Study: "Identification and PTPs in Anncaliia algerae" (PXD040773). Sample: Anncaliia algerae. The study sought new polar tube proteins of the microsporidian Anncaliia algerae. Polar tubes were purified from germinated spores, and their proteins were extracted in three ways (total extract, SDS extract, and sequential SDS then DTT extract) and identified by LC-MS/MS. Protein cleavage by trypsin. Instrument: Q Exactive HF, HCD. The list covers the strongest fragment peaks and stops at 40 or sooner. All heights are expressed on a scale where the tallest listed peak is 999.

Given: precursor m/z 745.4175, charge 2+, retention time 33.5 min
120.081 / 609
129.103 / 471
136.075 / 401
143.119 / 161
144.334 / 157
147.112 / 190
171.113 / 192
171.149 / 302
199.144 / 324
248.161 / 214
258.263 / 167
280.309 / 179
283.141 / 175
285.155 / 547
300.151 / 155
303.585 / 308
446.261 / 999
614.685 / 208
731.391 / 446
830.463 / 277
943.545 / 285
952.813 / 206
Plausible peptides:
1) GLNYVLVAVDPTTK (confident)
Modifications: none
Theoretical neutral mass: 1488.8188 Da
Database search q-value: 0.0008
Source protein: Proteasome subunit beta (H312_02979, A0A059EX83)
Position in protein: 5-18
Observed mass: 1488.820 Da
Residues the ladder does not order: G1-L2, Y4-V5, L6-V7, A8-D10, P11-T12
Ion assignments:
m/z 129.10: y1-H2O+
m/z 136.08: imm(Y)
m/z 143.12: a2+
m/z 147.11: y1+
m/z 171.11: b2+
m/z 248.16: y2+
m/z 285.16: b3+
m/z 446.26: y4+
m/z 731.39: y7+
m/z 943.55: y9+